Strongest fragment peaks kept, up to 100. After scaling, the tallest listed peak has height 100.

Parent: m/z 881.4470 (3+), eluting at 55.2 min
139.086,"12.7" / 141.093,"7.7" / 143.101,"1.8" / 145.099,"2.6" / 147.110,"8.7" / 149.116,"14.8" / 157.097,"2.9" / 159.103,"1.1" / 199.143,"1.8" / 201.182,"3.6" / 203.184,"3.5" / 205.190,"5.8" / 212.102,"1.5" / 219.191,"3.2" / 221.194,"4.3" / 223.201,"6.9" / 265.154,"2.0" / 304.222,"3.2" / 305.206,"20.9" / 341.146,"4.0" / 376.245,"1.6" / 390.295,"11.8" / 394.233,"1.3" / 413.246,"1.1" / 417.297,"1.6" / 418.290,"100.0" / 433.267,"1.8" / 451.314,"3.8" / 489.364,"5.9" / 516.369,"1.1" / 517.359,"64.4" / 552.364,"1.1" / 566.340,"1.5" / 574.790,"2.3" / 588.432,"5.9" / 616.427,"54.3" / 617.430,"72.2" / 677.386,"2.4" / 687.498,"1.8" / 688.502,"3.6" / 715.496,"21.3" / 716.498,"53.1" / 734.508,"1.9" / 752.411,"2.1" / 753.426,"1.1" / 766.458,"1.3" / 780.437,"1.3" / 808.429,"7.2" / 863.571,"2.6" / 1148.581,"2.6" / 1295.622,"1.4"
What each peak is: 451.314 is y(1) +K(+304.21), 566.340 is y(2) +D, 752.411 is y(3) +W, 376.245 is b(1) +(+304.21)-A, 433.267 is b(2) +G, 677.386 is b(4) +PF, 808.429 is b(5) +M, 1295.622 is b(9), 780.437 is a(5)
Top hit: (+304.21)-AGPFMPNEFLFTSM(+15.99)WDK(+304.21)
Reliability: 90%
Next best: none found
Mods: an iTRAQ 8-plex tag on the N-terminus, oxidation on M14 and an iTRAQ 8-plex tag on K17; Formula: C109[13C]14H180N26[15N]2O32S2; Calculated mass: 2641.3170 Da; Precursor error: +0.8 ppm; Explained intensity: 4%; Bond coverage: 8 of 16; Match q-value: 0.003; Residues the ladder does not order: P3-F4, P6-F9, L10-M14

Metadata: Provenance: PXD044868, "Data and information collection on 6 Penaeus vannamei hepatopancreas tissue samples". The biological material was derived from Penaeus vannamei. Experimental condition: material: hepatopancreas; treatment: white spot syndrome virus infection; time: 12 h post infection. The protease here was trypsin. The instrument in this experiment was Q Exactive HF.